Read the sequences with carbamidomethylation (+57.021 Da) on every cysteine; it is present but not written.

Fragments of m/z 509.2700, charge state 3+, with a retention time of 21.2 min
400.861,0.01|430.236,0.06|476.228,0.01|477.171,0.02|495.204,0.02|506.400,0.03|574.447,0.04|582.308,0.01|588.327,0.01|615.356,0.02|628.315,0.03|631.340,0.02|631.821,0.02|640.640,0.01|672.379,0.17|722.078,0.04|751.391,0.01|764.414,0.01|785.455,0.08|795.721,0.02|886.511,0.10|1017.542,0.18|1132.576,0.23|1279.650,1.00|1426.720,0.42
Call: VFFDMTLGGKPTGR
Conf.: 0.99
PTMs: none
Chemical formula: C69H108N18O19S
Intensity explained: 88%
Bond coverage: 9 of 13
Measured neutral mass: 1524.788 Da
Interpreted peaks:
y4 430.24
y6 +GK 615.36
y7 +G 672.38
y8 +L 785.46
y9 +T 886.51
y10 +M 1017.54
y11 +D 1132.58
y12 +F 1279.65
y13 +F 1426.72
y12-NH3²⁺ 631.82

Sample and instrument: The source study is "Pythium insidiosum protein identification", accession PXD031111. Sample source (organism): Pythium sp. PV So7. Recorded for this sample: strain: Pi-S; material: cell-free culture filtrate; medium: Sabouraud dextrose broth; time: 7 days; treatment: 37 °C (body temperature). The digest was prepared with trypsin. Mass spectrometer used: Bruker Daltonics micrOTOF series.